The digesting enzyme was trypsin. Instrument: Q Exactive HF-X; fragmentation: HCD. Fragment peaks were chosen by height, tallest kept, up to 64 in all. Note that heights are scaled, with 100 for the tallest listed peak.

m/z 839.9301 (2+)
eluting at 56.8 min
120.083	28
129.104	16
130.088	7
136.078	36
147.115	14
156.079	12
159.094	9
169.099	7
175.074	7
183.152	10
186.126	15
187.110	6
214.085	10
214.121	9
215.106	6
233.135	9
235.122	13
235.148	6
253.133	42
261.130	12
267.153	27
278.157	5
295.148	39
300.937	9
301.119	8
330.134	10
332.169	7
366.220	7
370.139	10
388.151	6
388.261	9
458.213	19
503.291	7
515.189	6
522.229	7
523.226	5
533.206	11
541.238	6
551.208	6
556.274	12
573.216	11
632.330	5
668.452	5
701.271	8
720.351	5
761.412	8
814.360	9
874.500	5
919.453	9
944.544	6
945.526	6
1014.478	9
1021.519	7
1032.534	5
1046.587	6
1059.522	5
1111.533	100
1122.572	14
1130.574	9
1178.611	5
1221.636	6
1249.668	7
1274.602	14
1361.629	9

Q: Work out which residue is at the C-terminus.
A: Histidine, H.

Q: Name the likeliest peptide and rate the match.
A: FFYVTNQANDLLPH
Confidence in the match: 0.99
Could also be: none

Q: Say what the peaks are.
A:
  120.08 imm(F)
  136.08 imm(Y)
  156.08 y1
  235.12 y2-18
  253.13 y2
  267.15 a2
  295.15 b2
  301.12 int(AND)
  366.22 y3
  458.21 b3
  1021.52 y9
  1122.57 y10
  1221.64 y11

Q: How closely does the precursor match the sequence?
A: The calculated m/z equals 839.9148; accordingly, the error equals +18.2 ppm.

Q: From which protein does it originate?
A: Glycine--tRNA ligase beta subunit (glyS, A0ABM9UZX7, Leuconostoc gasicomitatum), residues 285 to 298.

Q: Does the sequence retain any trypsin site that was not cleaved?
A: Count: 0.

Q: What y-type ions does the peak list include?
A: y1, y2, y3, y9, y10 and y11.